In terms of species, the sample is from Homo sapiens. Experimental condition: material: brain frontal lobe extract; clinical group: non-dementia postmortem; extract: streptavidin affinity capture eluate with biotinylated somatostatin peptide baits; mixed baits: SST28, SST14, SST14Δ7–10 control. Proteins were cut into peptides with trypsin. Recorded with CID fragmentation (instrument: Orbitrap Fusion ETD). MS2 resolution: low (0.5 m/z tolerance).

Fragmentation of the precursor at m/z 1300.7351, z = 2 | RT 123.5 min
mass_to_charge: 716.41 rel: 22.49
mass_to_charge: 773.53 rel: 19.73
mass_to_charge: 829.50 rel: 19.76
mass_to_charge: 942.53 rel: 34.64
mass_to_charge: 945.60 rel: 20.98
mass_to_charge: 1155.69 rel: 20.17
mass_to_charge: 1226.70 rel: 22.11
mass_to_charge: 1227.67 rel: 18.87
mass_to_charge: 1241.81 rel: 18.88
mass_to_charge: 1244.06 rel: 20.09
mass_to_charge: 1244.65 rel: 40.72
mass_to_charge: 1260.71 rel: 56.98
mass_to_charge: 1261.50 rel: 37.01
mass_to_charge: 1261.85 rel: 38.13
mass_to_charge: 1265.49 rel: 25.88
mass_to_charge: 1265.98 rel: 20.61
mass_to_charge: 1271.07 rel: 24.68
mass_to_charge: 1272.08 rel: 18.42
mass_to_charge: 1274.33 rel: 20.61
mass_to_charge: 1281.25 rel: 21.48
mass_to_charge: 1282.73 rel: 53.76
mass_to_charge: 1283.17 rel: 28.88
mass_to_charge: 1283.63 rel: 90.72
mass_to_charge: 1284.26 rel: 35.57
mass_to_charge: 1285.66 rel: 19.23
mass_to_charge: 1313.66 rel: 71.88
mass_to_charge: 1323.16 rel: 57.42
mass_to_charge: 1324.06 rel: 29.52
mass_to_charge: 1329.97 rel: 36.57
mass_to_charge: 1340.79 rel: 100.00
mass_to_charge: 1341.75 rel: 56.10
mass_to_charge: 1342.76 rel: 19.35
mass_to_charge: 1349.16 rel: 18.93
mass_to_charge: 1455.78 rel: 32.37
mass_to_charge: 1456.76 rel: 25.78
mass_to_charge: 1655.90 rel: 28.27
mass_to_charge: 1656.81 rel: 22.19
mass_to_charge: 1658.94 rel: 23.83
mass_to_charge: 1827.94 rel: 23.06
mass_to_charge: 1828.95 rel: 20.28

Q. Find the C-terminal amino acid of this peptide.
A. It is arginine (R).

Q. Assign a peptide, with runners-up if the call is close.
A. NK(+304.21)ILTATVDNANVLLQIDNAR
Confidence in the match: confident
Other contenders: n/a

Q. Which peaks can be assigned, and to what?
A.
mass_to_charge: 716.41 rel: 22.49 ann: y6
mass_to_charge: 773.53 rel: 19.73 ann: b4
mass_to_charge: 829.50 rel: 19.76 ann: y7
mass_to_charge: 942.53 rel: 34.64 ann: y8
mass_to_charge: 945.60 rel: 20.98 ann: b6
mass_to_charge: 1155.69 rel: 20.17 ann: y10
mass_to_charge: 1226.70 rel: 22.11 ann: y11
mass_to_charge: 1227.67 rel: 18.87 ann: y11+i
mass_to_charge: 1241.81 rel: 18.88 ann: unknown
mass_to_charge: 1244.06 rel: 20.09 ann: y20(2+)
mass_to_charge: 1244.65 rel: 40.72 ann: unknown
mass_to_charge: 1260.71 rel: 56.98 ann: b9
mass_to_charge: 1261.50 rel: 37.01 ann: unknown
mass_to_charge: 1261.85 rel: 38.13 ann: unknown
mass_to_charge: 1265.49 rel: 25.88 ann: unknown
mass_to_charge: 1265.98 rel: 20.61 ann: unknown
mass_to_charge: 1271.07 rel: 24.68 ann: unknown
mass_to_charge: 1272.08 rel: 18.42 ann: unknown
mass_to_charge: 1274.33 rel: 20.61 ann: unknown
mass_to_charge: 1281.25 rel: 21.48 ann: unknown
mass_to_charge: 1282.73 rel: 53.76 ann: unknown
mass_to_charge: 1283.17 rel: 28.88 ann: unknown
mass_to_charge: 1283.63 rel: 90.72 ann: unknown
mass_to_charge: 1284.26 rel: 35.57 ann: unknown
mass_to_charge: 1285.66 rel: 19.23 ann: unknown
mass_to_charge: 1313.66 rel: 71.88 ann: unknown
mass_to_charge: 1323.16 rel: 57.42 ann: unknown
mass_to_charge: 1324.06 rel: 29.52 ann: unknown
mass_to_charge: 1329.97 rel: 36.57 ann: unknown
mass_to_charge: 1340.79 rel: 100.00 ann: y12
mass_to_charge: 1341.75 rel: 56.10 ann: y12+i
mass_to_charge: 1342.76 rel: 19.35 ann: unknown
mass_to_charge: 1349.16 rel: 18.93 ann: unknown
mass_to_charge: 1455.78 rel: 32.37 ann: y13
mass_to_charge: 1456.76 rel: 25.78 ann: y13+i
mass_to_charge: 1655.90 rel: 28.27 ann: y15
mass_to_charge: 1656.81 rel: 22.19 ann: y15+i
mass_to_charge: 1658.94 rel: 23.83 ann: b13
mass_to_charge: 1827.94 rel: 23.06 ann: y17
mass_to_charge: 1828.95 rel: 20.28 ann: y17+i

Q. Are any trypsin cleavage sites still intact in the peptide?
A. No cut occurred after K2, so the count is 1.

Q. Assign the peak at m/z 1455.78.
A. You are looking at y13 at m/z 1455.78, which corresponds to the last 13 residues (DNANVLLQIDNAR), charge 1+.

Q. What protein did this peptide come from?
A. Keratin, type I cytoskeletal 14 (KRT14, P02533), residues 174 to 194.